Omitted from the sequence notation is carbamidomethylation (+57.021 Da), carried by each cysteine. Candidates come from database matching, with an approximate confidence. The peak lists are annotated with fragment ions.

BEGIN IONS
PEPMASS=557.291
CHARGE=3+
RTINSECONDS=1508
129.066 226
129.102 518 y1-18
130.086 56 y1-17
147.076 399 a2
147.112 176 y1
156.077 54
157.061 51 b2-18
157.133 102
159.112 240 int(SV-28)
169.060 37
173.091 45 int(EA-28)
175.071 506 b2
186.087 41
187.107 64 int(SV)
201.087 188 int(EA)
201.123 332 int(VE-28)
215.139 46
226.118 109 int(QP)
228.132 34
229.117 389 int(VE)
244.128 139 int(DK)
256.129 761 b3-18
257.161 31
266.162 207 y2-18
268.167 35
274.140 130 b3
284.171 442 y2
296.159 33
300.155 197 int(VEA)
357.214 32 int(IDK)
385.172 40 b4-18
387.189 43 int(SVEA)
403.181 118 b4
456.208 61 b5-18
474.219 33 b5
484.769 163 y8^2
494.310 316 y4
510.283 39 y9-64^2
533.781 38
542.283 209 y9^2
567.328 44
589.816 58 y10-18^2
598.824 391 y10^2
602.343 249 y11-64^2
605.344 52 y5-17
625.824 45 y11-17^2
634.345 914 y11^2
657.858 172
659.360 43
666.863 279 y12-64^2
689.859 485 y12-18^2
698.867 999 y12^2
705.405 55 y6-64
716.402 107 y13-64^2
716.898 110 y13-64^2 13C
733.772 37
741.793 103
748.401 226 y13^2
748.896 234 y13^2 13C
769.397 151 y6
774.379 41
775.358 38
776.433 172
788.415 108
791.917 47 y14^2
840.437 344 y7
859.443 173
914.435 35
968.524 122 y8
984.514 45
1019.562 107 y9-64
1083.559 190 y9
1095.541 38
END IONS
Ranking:
  SSVEAIDKAM(ox)QPIHK (99%)
Mods: oxidation on M10
Chemical formula: C71H120N20O24S
Monoisotopic mass: 1668.8505 Da
Intensity explained: 87%
Cleavages seen: 12 of 14
Source protein: Apolipophorins (100120378, A0A7M7G5E8)
Organism: Nasonia vitripennis
Order taken from the database: M10-Q11, P12-I13

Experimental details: The sample is from Nasonia vitripennis. Proteolytic enzyme: trypsin. Analysis was carried out on Q Exactive HF.